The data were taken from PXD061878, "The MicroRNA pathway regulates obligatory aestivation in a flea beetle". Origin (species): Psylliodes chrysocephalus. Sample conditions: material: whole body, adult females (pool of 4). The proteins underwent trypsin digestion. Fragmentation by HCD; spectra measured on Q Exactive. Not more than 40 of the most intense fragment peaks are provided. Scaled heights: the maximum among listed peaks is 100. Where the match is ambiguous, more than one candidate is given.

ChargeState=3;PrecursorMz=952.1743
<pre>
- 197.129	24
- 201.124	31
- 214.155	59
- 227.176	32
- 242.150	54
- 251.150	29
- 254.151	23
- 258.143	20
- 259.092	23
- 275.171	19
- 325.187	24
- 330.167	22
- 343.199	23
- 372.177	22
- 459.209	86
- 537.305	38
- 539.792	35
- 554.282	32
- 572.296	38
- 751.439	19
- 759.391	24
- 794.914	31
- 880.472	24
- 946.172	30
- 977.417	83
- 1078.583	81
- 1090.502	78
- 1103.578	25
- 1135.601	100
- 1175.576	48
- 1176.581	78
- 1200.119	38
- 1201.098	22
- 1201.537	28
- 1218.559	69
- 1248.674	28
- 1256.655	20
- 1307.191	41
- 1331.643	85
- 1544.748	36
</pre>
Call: QLTITFDRPTFASGALGPTETIYVQK, fairly high
Modifications: none; Molecular formula: C130H204N32O40; Calculated monoisotopic mass: 2853.4913 Da; Precursor mass error: +3.4 ppm; Bond coverage: 10 of 25; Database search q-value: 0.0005; Organism: Psylliodes chrysocephalus; Residues whose order the peaks leave open: Q1-L2, T5-A15, P18-T19, T21-I22, Y23-V24, Q25-K26
Peak identities: 214.16 a2 | 242.15 b2 | 258.14 y2-NH3 | 275.17 y2 | 325.19 b3-H2O | 343.20 b3 | 537.31 y4 | 539.79 y9^2+ | 751.44 y6 | 759.39 b14-H2O^2+ | 794.91 b15-H2O^2+ | 880.47 y7 | 946.17 p-H2O^3+ | 1078.58 y9 | 1135.60 y10 | 1200.12 y22^2+ | 1248.67 y11 | 1256.66 y23^2+ | 1307.19 y24^2+